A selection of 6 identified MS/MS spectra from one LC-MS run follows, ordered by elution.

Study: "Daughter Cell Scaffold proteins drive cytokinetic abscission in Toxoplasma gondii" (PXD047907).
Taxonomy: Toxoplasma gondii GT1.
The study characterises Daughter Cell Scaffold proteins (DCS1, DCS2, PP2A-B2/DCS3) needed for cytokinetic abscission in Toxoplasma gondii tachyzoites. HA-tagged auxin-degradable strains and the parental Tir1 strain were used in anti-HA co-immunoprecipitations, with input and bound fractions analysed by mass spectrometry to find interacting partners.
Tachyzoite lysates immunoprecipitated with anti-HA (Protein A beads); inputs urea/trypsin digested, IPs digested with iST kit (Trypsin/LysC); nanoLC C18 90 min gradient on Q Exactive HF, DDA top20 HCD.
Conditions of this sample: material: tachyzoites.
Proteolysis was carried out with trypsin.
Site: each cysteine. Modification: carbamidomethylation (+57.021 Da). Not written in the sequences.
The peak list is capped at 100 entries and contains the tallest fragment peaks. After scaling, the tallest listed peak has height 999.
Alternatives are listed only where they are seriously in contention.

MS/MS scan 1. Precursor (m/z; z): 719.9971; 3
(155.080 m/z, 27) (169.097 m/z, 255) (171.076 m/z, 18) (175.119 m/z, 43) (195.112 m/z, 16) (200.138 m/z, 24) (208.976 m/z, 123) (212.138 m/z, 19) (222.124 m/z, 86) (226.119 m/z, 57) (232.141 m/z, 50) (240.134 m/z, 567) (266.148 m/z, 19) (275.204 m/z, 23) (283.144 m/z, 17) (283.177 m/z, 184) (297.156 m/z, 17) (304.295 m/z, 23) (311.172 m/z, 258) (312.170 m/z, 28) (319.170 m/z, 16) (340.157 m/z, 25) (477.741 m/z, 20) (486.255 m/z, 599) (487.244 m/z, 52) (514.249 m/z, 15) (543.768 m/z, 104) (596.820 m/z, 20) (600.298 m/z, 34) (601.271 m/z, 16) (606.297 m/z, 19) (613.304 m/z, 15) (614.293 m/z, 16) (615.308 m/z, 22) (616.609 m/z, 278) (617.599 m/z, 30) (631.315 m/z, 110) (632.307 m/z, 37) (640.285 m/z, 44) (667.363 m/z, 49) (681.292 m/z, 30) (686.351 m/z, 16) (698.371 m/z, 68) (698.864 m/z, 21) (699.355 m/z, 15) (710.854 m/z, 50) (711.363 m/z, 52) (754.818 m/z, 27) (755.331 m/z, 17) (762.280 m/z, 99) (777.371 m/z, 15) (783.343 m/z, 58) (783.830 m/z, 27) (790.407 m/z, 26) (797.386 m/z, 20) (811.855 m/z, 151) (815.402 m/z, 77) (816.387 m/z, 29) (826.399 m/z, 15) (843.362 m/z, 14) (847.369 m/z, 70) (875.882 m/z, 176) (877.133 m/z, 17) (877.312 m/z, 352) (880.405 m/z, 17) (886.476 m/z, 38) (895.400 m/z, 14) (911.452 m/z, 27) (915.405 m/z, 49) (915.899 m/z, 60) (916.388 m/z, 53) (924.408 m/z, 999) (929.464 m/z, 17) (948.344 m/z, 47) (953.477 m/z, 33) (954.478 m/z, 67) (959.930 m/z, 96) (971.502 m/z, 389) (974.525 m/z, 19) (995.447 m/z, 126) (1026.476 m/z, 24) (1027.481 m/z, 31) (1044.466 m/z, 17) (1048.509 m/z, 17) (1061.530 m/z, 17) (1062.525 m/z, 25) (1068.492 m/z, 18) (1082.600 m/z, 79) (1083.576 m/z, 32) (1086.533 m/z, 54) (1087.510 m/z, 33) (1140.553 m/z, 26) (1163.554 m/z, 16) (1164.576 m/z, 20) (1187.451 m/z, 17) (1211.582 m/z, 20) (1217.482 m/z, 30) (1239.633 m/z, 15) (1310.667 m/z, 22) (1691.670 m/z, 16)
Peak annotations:
ion	m/z
y1+ +R	175.119
y2+ +G	232.141
y7+	631.315
y10+ +PSR	971.502
y10++	486.255
y11+ +D	1086.533
y11++	543.768
y13++ +CD	681.292
y15++ +GF	783.343
y16++ +G	811.855
y17++ +A	847.369
y18++ +G	875.882
y19++ +P	924.408
y20++ +A	959.930
y20+++	640.285
y21++ +A	995.447
b2+ +AP	169.097
b3+ +A	240.134
b4+ +A	311.172
y7-H2O+	613.304
y7-NH3+	614.293
y10-NH3+	954.478
y10-NH3++	477.741
y19-H2O++	915.405
y19-NH3++	915.899
b3-H2O+	222.124
b16-H2O++	755.331
a3+	212.138
a4+	283.177
internal PG	155.080
internal APG	226.119
internal AAPG	297.156
Likeliest peptide: APAAPGAGGFCDDPSRPASSGGR - 0.99
Chemical formula: C88H136N30O32S | Calculated monoisotopic mass: 2156.9658 Da | Precursor mass error: +1.7 ppm | Species: Toxoplasma gondii

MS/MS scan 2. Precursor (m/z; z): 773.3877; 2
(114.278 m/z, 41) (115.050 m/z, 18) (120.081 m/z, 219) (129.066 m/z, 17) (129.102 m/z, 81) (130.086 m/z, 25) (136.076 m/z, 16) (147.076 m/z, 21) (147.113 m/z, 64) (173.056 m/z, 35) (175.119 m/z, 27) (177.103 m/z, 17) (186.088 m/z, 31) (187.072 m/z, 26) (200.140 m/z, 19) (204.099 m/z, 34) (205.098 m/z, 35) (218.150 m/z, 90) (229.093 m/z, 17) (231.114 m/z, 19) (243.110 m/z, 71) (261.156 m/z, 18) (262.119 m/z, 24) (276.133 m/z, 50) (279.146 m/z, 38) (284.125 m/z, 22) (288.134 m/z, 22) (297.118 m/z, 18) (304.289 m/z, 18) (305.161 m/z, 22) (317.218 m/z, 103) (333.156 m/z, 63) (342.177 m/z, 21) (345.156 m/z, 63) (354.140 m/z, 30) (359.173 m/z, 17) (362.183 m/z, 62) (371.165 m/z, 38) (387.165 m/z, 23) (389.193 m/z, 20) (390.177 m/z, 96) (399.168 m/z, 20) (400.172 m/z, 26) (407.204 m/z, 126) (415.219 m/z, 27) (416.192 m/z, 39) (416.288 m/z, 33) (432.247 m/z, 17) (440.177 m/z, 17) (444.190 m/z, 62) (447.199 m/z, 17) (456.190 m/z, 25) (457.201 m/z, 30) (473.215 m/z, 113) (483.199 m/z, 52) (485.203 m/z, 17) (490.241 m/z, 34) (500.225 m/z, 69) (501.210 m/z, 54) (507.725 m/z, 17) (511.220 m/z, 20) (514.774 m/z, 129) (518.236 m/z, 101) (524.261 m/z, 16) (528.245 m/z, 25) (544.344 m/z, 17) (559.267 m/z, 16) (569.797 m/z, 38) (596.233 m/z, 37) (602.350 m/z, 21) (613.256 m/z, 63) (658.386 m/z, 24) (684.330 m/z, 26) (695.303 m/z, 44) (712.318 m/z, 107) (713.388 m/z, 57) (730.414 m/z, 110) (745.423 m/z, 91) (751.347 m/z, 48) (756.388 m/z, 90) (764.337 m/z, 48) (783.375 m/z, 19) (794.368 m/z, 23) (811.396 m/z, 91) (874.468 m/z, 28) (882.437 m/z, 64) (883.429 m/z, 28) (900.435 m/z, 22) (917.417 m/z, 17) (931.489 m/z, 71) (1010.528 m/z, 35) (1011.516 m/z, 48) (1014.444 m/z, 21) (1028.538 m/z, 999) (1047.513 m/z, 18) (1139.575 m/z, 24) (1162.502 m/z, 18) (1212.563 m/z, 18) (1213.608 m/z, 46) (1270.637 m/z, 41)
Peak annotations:
ion	m/z
y1+ +K	147.113
y2+ +A	218.150
y3+ +V	317.218
y4+ +V	416.288
y5+ +Q	544.344
y6+ +N	658.386
y7+ +S	745.423
y8+ +E	874.468
y9+ +G	931.489
y10+ +P	1028.538
y10++	514.774
y12+ +GQ	1213.608
y13+ +G	1270.637
b2+ +AG	129.066
b3+ +F	276.133
b4+ +G	333.156
b5+ +G	390.177
b6+ +Q	518.236
y1-H2O+	129.102
y1-NH3+	130.086
y2-H2O+	200.140
y10-H2O+	1010.528
y10-NH3+	1011.516
y11-NH3+	1139.575
y11-H2O++	569.797
b6-H2O+	500.225
b6-NH3+	501.210
a4+	305.161
a5+	362.183
a6+	490.241
internal GG	115.050
internal GF-CO	177.103
internal GQ	186.088
internal GE	187.072
internal GF	205.098
internal NQ	243.110
internal GFG	262.119
internal PGE	284.125
internal NQV	342.177
internal PGESN	485.203
internal PGESNQ	613.256
imm. F	120.081
Likeliest peptide: AGFGGQPGESNQVVAK - 0.99
Chemical formula: C66H104N20O23 | Calculated monoisotopic mass: 1544.7583 Da | Precursor mass error: +1.6 ppm | Species: Toxoplasma gondii

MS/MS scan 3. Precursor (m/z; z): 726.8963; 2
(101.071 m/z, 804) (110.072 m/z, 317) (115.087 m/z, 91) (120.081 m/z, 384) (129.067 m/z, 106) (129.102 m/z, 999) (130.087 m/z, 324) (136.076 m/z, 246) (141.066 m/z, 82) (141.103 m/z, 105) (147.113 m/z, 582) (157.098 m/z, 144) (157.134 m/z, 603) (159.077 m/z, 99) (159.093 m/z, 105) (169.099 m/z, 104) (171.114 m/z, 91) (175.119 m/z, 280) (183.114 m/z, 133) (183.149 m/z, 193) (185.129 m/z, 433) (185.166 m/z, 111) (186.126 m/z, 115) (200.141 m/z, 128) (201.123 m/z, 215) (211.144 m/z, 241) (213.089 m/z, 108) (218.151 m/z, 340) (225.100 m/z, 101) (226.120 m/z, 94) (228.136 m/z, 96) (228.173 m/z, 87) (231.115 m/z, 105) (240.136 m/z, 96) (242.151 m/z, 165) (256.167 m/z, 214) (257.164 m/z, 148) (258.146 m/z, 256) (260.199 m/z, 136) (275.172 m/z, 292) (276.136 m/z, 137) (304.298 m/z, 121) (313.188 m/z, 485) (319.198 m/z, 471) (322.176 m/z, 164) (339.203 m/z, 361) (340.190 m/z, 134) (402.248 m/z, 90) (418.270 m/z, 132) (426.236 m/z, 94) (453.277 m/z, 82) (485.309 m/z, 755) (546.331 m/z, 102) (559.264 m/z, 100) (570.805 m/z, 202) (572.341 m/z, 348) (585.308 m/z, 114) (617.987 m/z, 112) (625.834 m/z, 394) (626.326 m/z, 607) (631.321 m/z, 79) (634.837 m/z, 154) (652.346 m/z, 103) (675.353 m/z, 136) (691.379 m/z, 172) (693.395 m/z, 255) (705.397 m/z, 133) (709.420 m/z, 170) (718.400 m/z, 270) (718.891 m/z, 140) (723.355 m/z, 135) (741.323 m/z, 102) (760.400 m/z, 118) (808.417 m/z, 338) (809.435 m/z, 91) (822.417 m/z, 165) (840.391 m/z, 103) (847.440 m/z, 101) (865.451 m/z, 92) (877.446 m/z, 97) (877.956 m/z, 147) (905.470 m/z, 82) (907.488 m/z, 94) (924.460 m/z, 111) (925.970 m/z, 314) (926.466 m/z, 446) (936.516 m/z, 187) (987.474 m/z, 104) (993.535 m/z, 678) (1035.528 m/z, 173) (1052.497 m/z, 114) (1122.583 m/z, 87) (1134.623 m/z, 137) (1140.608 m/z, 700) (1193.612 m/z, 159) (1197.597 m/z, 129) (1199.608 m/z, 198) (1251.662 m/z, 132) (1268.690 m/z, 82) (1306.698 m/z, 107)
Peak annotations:
ion	m/z
y1+ +K	147.113
y2+ +A	218.151
y3+ +T	319.198
y4+ +V	418.270
y5+ +Q	546.331
y6+ +F	693.395
y7+ +D	808.417
y8+ +K	936.516
y9+ +G	993.535
y10+ +F	1140.608
y10++	570.805
y11++ +Q	634.837
y12++ +L	691.379
b2+ +AL	185.129
b3+ +Q	313.188
b7+	760.400
b9+ +FQ	1035.528
y1-H2O+	129.102
y1-NH3+	130.087
y2-H2O+	200.141
y2-NH3+	201.123
y11-H2O++	625.834
y11-NH3++	626.326
a2+	157.134
imm. Q	101.071
imm. F	120.081
Likeliest peptide: ALQFGKDFQVTAK - 0.99
Chemical formula: C67H105N17O19 | Calculated monoisotopic mass: 1451.7773 Da | Precursor mass error: +0.5 ppm | Species: Toxoplasma gondii

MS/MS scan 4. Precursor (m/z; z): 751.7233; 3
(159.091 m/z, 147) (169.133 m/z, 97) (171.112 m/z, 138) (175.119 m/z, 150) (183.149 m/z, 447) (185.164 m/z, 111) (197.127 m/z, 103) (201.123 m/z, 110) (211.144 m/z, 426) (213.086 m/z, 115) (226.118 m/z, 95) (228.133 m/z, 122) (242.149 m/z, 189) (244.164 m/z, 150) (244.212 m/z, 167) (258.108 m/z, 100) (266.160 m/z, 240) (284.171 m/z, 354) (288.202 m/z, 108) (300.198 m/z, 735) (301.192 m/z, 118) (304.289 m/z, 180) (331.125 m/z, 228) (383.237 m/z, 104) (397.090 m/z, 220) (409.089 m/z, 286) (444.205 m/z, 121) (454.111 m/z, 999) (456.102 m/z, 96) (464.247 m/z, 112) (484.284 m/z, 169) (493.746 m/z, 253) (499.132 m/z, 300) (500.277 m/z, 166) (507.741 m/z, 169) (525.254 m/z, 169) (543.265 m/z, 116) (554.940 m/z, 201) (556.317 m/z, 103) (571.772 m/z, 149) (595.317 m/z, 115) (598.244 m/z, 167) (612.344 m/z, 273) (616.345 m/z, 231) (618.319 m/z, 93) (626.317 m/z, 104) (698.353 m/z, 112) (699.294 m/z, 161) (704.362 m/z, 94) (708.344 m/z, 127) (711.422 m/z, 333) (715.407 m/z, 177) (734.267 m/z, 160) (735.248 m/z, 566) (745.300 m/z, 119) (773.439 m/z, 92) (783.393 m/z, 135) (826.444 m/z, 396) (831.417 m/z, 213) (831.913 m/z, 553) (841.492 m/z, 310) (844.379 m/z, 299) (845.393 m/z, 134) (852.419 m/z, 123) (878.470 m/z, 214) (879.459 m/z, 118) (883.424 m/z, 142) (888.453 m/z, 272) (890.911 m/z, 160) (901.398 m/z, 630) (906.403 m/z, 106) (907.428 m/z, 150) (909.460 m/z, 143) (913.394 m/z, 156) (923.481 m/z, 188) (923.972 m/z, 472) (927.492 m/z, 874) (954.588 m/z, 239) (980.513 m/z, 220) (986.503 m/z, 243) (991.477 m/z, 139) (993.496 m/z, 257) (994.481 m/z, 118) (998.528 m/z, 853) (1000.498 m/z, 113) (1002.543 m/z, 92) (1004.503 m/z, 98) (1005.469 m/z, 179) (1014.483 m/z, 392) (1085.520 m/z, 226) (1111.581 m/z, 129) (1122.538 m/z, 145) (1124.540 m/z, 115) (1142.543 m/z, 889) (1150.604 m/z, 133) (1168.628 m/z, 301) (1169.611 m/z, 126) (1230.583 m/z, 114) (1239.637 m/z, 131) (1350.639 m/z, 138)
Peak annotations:
ion	m/z
y2+ +HK	284.171
y3+ +V	383.237
y4+ +T	484.284
y5+ +Q	612.344
y6+ +V	711.422
y7+ +D	826.444
y8+ +T	927.492
y8++	464.247
y9+ +A	998.528
y10++ +L	556.317
y11+ +G	1168.628
b5+	598.244
b6+ +F	745.300
b7+ +V	844.379
b8+ +G	901.398
b9+ +L	1014.483
b9++	507.741
b10+ +A	1085.520
b10++	543.265
b11+ +G	1142.543
b11++	571.772
y2-H2O+	266.160
y5-NH3+	595.317
y9-H2O+	980.513
y11-H2O+	1150.604
b11-H2O+	1124.540
internal GLA	242.149
Likeliest peptide: MNNHTFVGLAGLATDVQTVHK - 0.99
Chemical formula: C98H157N29O30S | Calculated monoisotopic mass: 2252.1372 Da | Precursor mass error: +4.8 ppm | Species: Toxoplasma gondii

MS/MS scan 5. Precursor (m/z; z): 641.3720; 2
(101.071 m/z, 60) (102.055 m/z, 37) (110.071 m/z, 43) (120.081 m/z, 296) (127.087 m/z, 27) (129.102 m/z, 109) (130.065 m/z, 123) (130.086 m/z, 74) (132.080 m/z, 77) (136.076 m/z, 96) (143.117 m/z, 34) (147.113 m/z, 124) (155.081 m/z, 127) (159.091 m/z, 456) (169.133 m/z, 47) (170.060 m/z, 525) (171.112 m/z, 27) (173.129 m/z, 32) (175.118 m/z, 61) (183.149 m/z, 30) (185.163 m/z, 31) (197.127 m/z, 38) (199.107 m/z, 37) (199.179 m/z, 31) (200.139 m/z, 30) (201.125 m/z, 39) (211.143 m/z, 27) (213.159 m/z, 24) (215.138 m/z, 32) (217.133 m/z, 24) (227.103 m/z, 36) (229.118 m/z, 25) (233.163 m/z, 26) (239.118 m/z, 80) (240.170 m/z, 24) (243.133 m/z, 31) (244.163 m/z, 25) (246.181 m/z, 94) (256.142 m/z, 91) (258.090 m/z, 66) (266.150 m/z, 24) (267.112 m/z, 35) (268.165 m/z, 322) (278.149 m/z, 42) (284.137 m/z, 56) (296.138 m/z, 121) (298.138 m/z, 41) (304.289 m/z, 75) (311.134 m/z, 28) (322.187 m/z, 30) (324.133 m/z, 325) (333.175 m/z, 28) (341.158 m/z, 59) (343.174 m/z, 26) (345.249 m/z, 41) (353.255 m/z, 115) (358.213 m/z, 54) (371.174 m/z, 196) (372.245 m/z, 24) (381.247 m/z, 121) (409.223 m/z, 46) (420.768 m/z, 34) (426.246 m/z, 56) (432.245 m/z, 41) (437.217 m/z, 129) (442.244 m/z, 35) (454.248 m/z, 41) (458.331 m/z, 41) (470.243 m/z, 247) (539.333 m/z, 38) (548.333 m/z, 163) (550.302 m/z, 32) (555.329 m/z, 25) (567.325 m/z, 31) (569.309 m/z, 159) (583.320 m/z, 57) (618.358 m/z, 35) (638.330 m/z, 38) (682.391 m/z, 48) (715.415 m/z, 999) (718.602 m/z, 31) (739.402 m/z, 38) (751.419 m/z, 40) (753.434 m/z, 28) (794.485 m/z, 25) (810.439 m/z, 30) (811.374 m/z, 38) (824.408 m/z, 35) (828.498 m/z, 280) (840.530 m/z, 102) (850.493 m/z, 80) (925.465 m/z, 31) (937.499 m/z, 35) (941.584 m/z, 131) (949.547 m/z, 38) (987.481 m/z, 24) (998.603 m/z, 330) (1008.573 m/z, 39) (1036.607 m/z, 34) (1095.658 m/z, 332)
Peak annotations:
ion	m/z
y1+ +K	147.113
y2+ +V	246.181
y3+ +V	345.249
y4+ +L	458.331
y5+ +C	618.358
y6+ +P	715.415
y6++	358.213
y7+ +L	828.498
y8+ +L	941.584
y9+ +G	998.603
y10+ +P	1095.658
y10++	548.333
b2+ +WP	284.137
b3+ +G	341.158
b4+ +L	454.248
b5+ +L	567.325
b7+ +PC	824.408
b8+ +L	937.499
y1-H2O+	129.102
y1-NH3+	130.086
a2+	256.142
a4+	426.246
a5+	539.333
internal PGL	268.165
internal LPC	371.174
internal PGLL	381.247
internal PCLV	470.243
internal PCLVV	569.309
internal PGLLPC	638.330
imm. W	159.091
Likeliest peptide: WPGLLPCLVVK - 0.99
Chemical formula: C62H100N14O13S | Calculated monoisotopic mass: 1280.7315 Da | Precursor mass error: -1.6 ppm | Species: Toxoplasma gondii

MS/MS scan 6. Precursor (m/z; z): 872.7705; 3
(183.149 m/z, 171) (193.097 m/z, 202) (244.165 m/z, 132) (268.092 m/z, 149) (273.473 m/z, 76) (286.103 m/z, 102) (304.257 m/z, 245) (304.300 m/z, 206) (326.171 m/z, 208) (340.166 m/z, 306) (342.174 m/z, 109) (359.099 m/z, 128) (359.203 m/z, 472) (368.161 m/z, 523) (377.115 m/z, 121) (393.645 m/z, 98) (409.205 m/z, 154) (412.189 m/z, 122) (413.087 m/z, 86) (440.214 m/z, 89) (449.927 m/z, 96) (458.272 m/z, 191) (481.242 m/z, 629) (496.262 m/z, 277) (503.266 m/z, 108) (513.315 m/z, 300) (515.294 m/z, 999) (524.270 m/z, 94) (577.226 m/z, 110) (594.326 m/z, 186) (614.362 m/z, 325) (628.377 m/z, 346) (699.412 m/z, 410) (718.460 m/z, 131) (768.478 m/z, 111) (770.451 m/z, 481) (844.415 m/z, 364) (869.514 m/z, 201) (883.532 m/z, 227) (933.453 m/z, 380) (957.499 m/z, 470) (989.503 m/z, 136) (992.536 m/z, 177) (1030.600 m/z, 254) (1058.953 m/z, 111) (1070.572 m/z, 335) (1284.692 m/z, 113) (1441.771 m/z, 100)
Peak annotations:
ion	m/z
y3+ +PSR	359.203
y4+ +V	458.272
y5+ +G	515.294
y6+ +L	628.377
y7+ +A	699.412
y8+ +A	770.451
y9+ +L	883.532
y10+ +F	1030.600
y14+	1441.771
b3+ +DTC	377.115
b5+ +LS	577.226
y3-NH3+	342.174
b3-H2O+	359.099
Likeliest peptide: DTCLSGPPLFSPANEFLAALGVPSR - 0.90
Chemical formula: C117H182N30O36S | Calculated monoisotopic mass: 2615.3054 Da | Precursor mass error: -6.0 ppm | Species: Toxoplasma gondii